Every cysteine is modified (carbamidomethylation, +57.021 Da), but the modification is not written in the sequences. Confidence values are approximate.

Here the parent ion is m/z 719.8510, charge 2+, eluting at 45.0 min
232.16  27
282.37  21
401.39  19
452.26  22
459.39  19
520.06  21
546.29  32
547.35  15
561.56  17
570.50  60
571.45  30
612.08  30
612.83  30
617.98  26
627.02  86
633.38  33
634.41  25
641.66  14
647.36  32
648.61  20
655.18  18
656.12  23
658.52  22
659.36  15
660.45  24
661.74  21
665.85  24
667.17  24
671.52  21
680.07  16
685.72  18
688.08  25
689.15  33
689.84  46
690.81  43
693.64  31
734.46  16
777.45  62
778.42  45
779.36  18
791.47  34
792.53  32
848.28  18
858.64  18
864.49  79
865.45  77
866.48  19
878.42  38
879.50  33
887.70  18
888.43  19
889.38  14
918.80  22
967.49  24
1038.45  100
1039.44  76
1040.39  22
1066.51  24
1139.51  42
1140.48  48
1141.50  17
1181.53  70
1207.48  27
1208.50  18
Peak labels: no ion series assigned
Top candidate: not identified
Observed mass: 1437.687 Da

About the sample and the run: The sample originates from Bos taurus. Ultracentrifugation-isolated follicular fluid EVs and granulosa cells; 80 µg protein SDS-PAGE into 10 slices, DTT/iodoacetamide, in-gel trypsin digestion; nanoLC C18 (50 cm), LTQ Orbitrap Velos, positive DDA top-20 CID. The proteins underwent trypsin digestion. The instrument was LTQ Orbitrap Velos. Expect fragment mass errors of up to 0.5 m/z.